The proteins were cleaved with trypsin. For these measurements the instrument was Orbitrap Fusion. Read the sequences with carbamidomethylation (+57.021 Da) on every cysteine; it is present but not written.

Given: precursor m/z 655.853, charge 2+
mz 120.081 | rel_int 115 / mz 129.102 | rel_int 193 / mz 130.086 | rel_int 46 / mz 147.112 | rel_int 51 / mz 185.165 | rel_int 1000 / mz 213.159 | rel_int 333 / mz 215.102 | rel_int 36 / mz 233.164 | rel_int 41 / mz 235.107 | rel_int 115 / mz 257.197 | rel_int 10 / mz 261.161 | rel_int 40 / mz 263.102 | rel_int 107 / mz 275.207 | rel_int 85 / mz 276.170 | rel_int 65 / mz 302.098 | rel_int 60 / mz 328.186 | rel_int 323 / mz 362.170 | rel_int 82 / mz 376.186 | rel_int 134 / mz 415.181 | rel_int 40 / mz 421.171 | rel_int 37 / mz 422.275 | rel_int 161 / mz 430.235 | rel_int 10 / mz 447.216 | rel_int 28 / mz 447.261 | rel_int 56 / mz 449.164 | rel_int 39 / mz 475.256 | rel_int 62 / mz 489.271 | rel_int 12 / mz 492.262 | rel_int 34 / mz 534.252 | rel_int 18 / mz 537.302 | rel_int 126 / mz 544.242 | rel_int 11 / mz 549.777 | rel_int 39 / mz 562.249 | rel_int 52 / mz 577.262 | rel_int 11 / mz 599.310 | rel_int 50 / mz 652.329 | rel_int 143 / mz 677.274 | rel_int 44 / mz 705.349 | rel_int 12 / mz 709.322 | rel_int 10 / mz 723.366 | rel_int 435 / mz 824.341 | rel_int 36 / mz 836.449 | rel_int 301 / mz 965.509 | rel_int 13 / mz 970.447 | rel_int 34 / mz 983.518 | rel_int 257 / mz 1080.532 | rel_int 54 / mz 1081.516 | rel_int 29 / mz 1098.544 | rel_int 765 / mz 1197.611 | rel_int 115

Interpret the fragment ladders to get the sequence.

The precursor at m/z 655.853 with charge 2+ has a neutral mass of 1309.691 Da.

Start at 19.018 (water plus a proton) and follow the y series from the C-terminus:
y1 147.112: +128.094 = K
y2 275.207: +128.095 = K
y3 422.275: +147.068 = F
y4 537.302: +115.027 = D
y5 652.329: +115.027 = D
y6 723.366: +71.037 = A
y7 836.449: +113.083 = L/I
y8 983.518: +147.069 = F
y9 1098.544: +115.026 = D
y10 1197.611: +99.067 = V
The last y ion falls 113.09 short of MH+, which corresponds to L/I

b ladder (N-terminus first), start = proton (1.007):
b2 213.159: +212.152 = a mass that would fit L/I + V
b3 328.186: +115.027 = D
b4 475.256: +147.070 = F

IVDFLADDFKK, calculated mass 1309.692 Da, is the peptide that was matched. These steps cannot tell L from I.

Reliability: secure
Assigned peaks:
| m/z | ion |
|---|---|
| 147.112 | y1+ +K |
| 275.207 | y2+ +K |
| 422.275 | y3+ +F |
| 537.302 | y4+ +D |
| 652.329 | y5+ +D |
| 723.366 | y6+ +A |
| 836.449 | y7+ +L |
| 983.518 | y8+ +F |
| 492.262 | y8++ |
| 1098.544 | y9+ +D |
| 549.777 | y9++ |
| 1197.611 | y10+ +V |
| 599.310 | y10++ |
| 213.159 | b2+ +IV |
| 328.186 | b3+ +D |
| 475.256 | b4+ +F |
| 129.102 | y1-H2O+ |
| 130.086 | y1-NH3+ |
| 257.197 | y2-H2O+ |
| 705.349 | y6-H2O+ |
| 965.509 | y8-H2O+ |
| 1080.532 | y9-H2O+ |
| 1081.516 | y9-NH3+ |
| 185.165 | a2+ |
| 447.261 | a4+ |
| 215.102 | int(VD) |
| 233.164 | int(FL-CO) |
| 235.107 | int(DF-CO) |
| 261.161 | int(FL) |
| 263.102 | int(DF) |
| 276.170 | int(FK) |
| 302.098 | int(ADD) |
| 362.170 | int(VDF) |
| 376.186 | int(DFL) |
| 415.181 | int(LADD) |
| 449.164 | int(ADDF) |
| 120.081 | imm F |